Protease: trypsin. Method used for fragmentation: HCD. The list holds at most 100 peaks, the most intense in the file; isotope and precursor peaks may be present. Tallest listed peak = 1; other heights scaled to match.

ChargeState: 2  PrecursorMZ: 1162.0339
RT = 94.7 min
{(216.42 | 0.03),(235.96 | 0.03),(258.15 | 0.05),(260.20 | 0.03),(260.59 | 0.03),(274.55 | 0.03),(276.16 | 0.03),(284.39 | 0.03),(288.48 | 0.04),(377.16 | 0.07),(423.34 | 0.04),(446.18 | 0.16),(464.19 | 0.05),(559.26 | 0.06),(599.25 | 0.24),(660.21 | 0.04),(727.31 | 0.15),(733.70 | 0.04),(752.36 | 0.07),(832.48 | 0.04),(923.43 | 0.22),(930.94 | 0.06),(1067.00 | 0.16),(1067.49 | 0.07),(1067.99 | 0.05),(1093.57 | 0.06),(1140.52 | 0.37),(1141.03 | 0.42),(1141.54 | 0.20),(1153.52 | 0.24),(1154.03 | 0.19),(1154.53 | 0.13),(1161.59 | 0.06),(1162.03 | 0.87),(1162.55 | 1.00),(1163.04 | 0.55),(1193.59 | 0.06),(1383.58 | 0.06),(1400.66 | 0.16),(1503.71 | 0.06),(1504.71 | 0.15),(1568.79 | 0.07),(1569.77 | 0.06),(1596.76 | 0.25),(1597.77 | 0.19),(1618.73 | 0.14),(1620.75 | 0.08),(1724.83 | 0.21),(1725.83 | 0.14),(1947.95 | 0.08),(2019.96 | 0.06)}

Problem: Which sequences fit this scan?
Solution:
  [Carbamyl]-FWSLQDYFRNPVQC[Carbamidomethyl]YEK (confidence 0.99)

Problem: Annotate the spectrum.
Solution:
276.16 y2
599.25 y4
727.31 y5
923.43 y7
1193.59 y9
1503.71 y11
752.36 y11++
1618.73 y12
1067.00 y16++
377.16 b2
464.19 b3
1400.66 b10
1596.76 b12
1724.83 b13
258.15 y2-H2O
446.18 b3-H2O
559.26 b4-H2O
1153.52 parent-NH3++
1162.03 parent++
1154.03 parent-NH3++ M+1
1154.53 parent-NH3++ M+2
1597.77 b12 M+1
1725.83 b13 M+1